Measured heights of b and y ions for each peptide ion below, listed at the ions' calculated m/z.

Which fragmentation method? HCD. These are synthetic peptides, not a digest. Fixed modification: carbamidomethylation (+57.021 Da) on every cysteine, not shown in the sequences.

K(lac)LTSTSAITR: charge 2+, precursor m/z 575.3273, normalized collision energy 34
mz: 175.119; I: 92; id: y1+
mz: 276.167; I: 32; id: y2+
mz: 314.207; I: 150; id: b2+
mz: 389.251; I: 20; id: y3+
mz: 415.255; I: 107; id: b3+
mz: 460.288; I: 27; id: y4+
mz: 547.320; I: 75; id: y5+
mz: 648.367; I: 90; id: y6+
mz: 735.400; I: 211; id: y7+
mz: 836.447; I: 999; id: y8+
mz: 949.531; I: 180; id: y9+

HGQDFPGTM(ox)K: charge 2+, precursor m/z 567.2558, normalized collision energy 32
mz: 147.113; I: 418; id: y1+
mz: 195.088; I: 999; id: b2+
mz: 294.148; I: 296; id: y2+
mz: 323.146; I: 151; id: b3+
mz: 341.651; I: 49; id: b6++
mz: 370.162; I: 41; id: b7++
mz: 395.196; I: 136; id: y3+
mz: 420.685; I: 81; id: b8++
mz: 438.173; I: 655; id: b4+
mz: 452.217; I: 54; id: y4+
mz: 470.216; I: 7; id: y8++
mz: 549.270; I: 718; id: y5+
mz: 585.242; I: 596; id: b5+
mz: 682.294; I: 34; id: b6+
mz: 696.339; I: 144; id: y6+
mz: 739.316; I: 171; id: b7+
mz: 811.365; I: 95; id: y7+
mz: 840.363; I: 223; id: b8+
mz: 939.424; I: 106; id: y8+
mz: 987.399; I: 62; id: b9+
mz: 996.445; I: 292; id: y9+

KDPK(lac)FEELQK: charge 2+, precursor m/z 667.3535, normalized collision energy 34
mz: 147.113; I: 562; id: y1+
mz: 244.129; I: 358; id: b2+
mz: 275.171; I: 123; id: y2+
mz: 388.255; I: 106; id: y3+
mz: 409.208; I: 69; id: b6++
mz: 517.298; I: 102; id: y4+
mz: 541.298; I: 72; id: b4+
mz: 545.793; I: 984; id: y8++
mz: 603.306; I: 54; id: y9++
mz: 646.341; I: 465; id: y5+
mz: 793.409; I: 446; id: y6+
mz: 817.409; I: 130; id: b6+
mz: 946.452; I: 240; id: b7+
mz: 993.525; I: 186; id: y7+
mz: 1059.536; I: 130; id: b8+
mz: 1090.578; I: 999; id: y8+
mz: 1187.594; I: 86; id: b9+
mz: 1205.605; I: 223; id: y9+

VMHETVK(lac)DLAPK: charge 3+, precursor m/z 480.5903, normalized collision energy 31
mz: 147.113; I: 446; id: y1+
mz: 214.647; I: 16; id: y4++
mz: 231.116; I: 8; id: b2+
mz: 244.166; I: 999; id: y2+
mz: 272.160; I: 270; id: y5++
mz: 299.636; I: 26; id: b5++
mz: 315.203; I: 295; id: y3+
mz: 349.171; I: 36; id: b6++
mz: 368.175; I: 261; id: b3+
mz: 372.219; I: 148; id: y6++
mz: 428.287; I: 229; id: y4+
mz: 472.277; I: 287; id: y8++
mz: 497.218; I: 71; id: b4+
mz: 506.742; I: 23; id: b8++
mz: 543.314; I: 514; id: y5+
mz: 598.265; I: 326; id: b5+
mz: 605.327; I: 65; id: y10++
mz: 647.329; I: 19; id: b11++
mz: 670.848; I: 30; id: y11++
mz: 697.334; I: 229; id: b6+
mz: 743.430; I: 373; id: y6+
mz: 943.546; I: 25; id: y8+
mz: 1012.477; I: 53; id: b8+

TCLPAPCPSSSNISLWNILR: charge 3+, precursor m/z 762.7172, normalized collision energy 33
mz: 175.119; I: 424; id: y1+
mz: 262.086; I: 423; id: b2+
mz: 288.203; I: 161; id: y2+
mz: 351.208; I: 55; id: y5++
mz: 375.170; I: 273; id: b3+
mz: 472.222; I: 43; id: b4+
mz: 515.330; I: 177; id: y4+
mz: 543.260; I: 173; id: b5+
mz: 701.409; I: 357; id: y5+
mz: 743.904; I: 108; id: y13++
mz: 800.343; I: 99; id: b7+
mz: 814.493; I: 205; id: y6+
mz: 872.446; I: 59; id: y15++
mz: 901.525; I: 999; id: y7+
mz: 1014.609; I: 170; id: y8+
mz: 1128.652; I: 127; id: y9+
mz: 1215.684; I: 90; id: y10+
mz: 1302.716; I: 147; id: y11+
mz: 1389.749; I: 53; id: y12+
mz: 1486.801; I: 301; id: y13+

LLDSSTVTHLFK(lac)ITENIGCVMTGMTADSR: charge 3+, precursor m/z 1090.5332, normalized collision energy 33
mz: 175.119; I: 136; id: y1+
mz: 227.175; I: 98; id: b2+
mz: 262.151; I: 999; id: y2+
mz: 342.202; I: 85; id: b3+
mz: 377.178; I: 80; id: y3+
mz: 429.234; I: 49; id: b4+
mz: 448.215; I: 44; id: y4+
mz: 549.263; I: 132; id: y5+
mz: 680.303; I: 75; id: y6+
mz: 707.882; I: 123; id: b12++
mz: 737.325; I: 373; id: y7+
mz: 756.834; I: 34; id: y14++
mz: 814.948; I: 42; id: b14++
mz: 838.372; I: 402; id: y8+
mz: 936.491; I: 90; id: b16++
mz: 954.489; I: 135; id: b9+
mz: 969.413; I: 656; id: y9+
mz: 993.033; I: 37; id: b17++
mz: 1067.573; I: 183; id: b10+
mz: 1068.481; I: 249; id: y10+
mz: 1214.642; I: 310; id: b11+
mz: 1285.533; I: 215; id: y12+
mz: 1414.758; I: 335; id: b12+
mz: 1527.842; I: 248; id: b13+
mz: 1871.975; I: 36; id: b16+

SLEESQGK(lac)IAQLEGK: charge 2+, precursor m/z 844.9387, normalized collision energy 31
mz: 147.113; I: 182; id: y1+
mz: 201.123; I: 641; id: b2+
mz: 204.134; I: 420; id: y2+
mz: 330.166; I: 474; id: b3+
mz: 333.177; I: 369; id: y3+
mz: 446.261; I: 359; id: y4+
mz: 459.209; I: 171; id: b4+
mz: 508.293; I: 80; id: y9++
mz: 546.241; I: 37; id: b5+
mz: 558.283; I: 20; id: b10++
mz: 574.320; I: 312; id: y5+
mz: 615.838; I: 23; id: y11++
mz: 622.312; I: 5; id: b11++
mz: 645.357; I: 999; id: y6+
mz: 674.299; I: 91; id: b6+
mz: 680.359; I: 15; id: y12++
mz: 731.321; I: 173; id: b7+
mz: 758.441; I: 294; id: y7+
mz: 801.423; I: 344; id: y14++
mz: 931.437; I: 21; id: b8+
mz: 958.557; I: 41; id: y8+
mz: 1015.578; I: 544; id: y9+
mz: 1115.558; I: 8; id: b10+
mz: 1143.637; I: 224; id: y10+
mz: 1230.669; I: 287; id: y11+
mz: 1243.616; I: 25; id: b11+
mz: 1359.711; I: 176; id: y12+
mz: 1488.754; I: 112; id: y13+
mz: 1542.765; I: 5; id: b14+

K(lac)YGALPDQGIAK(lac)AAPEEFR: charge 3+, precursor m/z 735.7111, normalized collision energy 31
mz: 175.119; I: 643; id: y1+
mz: 211.108; I: 101; id: b3++
mz: 226.119; I: 240; id: y3++
mz: 246.626; I: 4; id: b4++
mz: 303.168; I: 97; id: b5++
mz: 322.187; I: 278; id: y2+
mz: 339.166; I: 230; id: y5++
mz: 364.187; I: 102; id: b2+
mz: 409.208; I: 16; id: b7++
mz: 421.208; I: 130; id: b3+
mz: 451.230; I: 156; id: y3+
mz: 473.237; I: 98; id: b8++
mz: 492.245; I: 120; id: b4+
mz: 501.748; I: 208; id: b9++
mz: 510.261; I: 142; id: y8++
mz: 558.290; I: 170; id: b10++
mz: 580.273; I: 134; id: y4+
mz: 605.329; I: 481; id: b5+
mz: 677.325; I: 999; id: y5+
mz: 729.385; I: 43; id: b13++
mz: 748.362; I: 755; id: y6+
mz: 817.409; I: 43; id: b7+
mz: 819.400; I: 994; id: y7+
mz: 921.473; I: 4; id: y17++
mz: 945.468; I: 46; id: b8+
mz: 1002.489; I: 330; id: b9+
mz: 1019.516; I: 462; id: y8+
mz: 1090.553; I: 692; id: y9+
mz: 1115.573; I: 111; id: b10+
mz: 1186.610; I: 185; id: b11+
mz: 1203.637; I: 249; id: y10+

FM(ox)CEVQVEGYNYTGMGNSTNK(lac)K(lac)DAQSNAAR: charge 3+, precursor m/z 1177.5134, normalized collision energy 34
mz: 175.119; I: 604; id: y1+
mz: 295.111; I: 180; id: b2+
mz: 518.268; I: 743; id: y5+
mz: 646.327; I: 247; id: y6+
mz: 717.364; I: 802; id: y7+
mz: 832.391; I: 816; id: y8+
mz: 1032.507; I: 999; id: y9+
mz: 1346.666; I: 521; id: y11+
mz: 1447.714; I: 231; id: y12+

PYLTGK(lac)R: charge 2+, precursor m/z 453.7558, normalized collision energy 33
mz: 175.119; I: 999; id: y1+
mz: 261.123; I: 208; id: b2+
mz: 432.257; I: 93; id: y3+
mz: 533.304; I: 365; id: y4+
mz: 646.388; I: 349; id: y5+
mz: 809.452; I: 402; id: y6+